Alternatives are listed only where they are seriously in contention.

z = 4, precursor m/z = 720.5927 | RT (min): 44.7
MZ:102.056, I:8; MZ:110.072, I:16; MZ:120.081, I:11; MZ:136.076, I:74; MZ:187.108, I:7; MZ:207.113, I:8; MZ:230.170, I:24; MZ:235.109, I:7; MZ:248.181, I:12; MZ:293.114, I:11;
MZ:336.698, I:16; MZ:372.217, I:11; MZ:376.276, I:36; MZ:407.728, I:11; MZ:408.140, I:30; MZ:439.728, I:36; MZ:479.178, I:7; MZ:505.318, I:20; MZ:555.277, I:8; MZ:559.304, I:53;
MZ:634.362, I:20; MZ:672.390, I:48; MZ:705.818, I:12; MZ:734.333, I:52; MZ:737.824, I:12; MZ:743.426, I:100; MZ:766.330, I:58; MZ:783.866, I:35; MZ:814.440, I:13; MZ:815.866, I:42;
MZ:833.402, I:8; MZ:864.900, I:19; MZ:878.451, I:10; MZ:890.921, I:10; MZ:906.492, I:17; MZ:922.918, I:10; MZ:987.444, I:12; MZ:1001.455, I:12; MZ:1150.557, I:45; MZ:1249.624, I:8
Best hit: (+229.16)-TNNIAYEDVVGGEDWSPM(+15.99)EEK(+229.16) + a sodium ion in place of a proton (+21.982 Da) (site open)
Match confidence: favoured
Also possible: (+229.16)-TNNIAYEDVVGGEDWSP(+15.99)MEEK(+229.16), carrying a sodium ion in place of a proton (+21.982 Da) at an undetermined site (outside chance)
Precursor neutral mass: 2878.342 Da
Annotated peaks under the best match: y1 (376.276) | y2 (505.318) | y3 (634.362) | y5 (878.451) | y5²⁺ (439.728) | y10²⁺ (737.824) | y11²⁺ (766.330) | y12²⁺ (815.866) | y14²⁺ (922.918) | y15²⁺ (987.444) | b3 (559.304) | b4 (672.390) | b5 (743.426) | b6 (906.492) | b8 (1150.557) | b9 (1249.624) | y5-CH4SO²⁺ (407.728) | y10-CH4SO²⁺ (705.818) | y11-CH4SO²⁺ (734.333) | y12-CH4SO²⁺ (783.866) | y14-CH4SO²⁺ (890.921) | AY-CO internal (207.113) | AY internal (235.109) | YE internal (293.114) | YED internal (408.140) | AYED internal (479.178) | immonium E (102.056) | immonium Y (136.076) | whole tag (230.170)

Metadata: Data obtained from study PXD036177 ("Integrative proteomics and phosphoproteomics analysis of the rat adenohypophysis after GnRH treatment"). The sample under study is from Rattus norvegicus. Protein cleavage by trypsin. Instrument: Q Exactive HF, HCD.